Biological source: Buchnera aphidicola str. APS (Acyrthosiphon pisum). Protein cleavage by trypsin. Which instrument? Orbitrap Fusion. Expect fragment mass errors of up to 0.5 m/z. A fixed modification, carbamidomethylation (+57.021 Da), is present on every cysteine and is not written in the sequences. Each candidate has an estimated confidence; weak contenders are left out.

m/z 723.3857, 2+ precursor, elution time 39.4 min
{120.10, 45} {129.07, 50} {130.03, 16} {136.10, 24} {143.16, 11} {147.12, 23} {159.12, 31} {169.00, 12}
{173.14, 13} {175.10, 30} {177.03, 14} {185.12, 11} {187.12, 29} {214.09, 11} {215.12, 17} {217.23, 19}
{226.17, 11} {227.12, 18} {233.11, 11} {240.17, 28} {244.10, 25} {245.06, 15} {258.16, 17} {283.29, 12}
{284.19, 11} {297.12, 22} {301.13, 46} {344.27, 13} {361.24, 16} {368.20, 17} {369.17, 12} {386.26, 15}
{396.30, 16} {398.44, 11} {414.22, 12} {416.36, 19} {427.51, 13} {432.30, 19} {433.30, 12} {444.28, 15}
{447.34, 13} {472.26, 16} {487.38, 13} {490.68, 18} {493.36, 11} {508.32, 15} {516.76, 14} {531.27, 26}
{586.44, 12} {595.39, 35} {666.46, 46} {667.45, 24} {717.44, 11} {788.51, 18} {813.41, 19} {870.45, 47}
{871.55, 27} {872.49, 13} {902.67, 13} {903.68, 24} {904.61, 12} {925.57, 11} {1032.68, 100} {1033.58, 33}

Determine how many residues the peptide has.
13 residues.

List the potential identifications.
QDGIPFIEVSNVK (0.99)

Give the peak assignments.
147.12 (y1 +K), 447.34 (y4 +SNV), 788.51 (y7 +IEV), 1032.68 (y9 +PF), 516.76 (y9++), 244.10 (b2 +QD), 301.13 (b3 +G), 414.22 (b4 +I), 129.07 (y1-H2O), 226.17 (b2-H2O), 227.12 (b2-NH3), 396.30 (b4-H2O), 386.26 (a4), 120.10 (imm. F), 1033.58 (y9 isotope)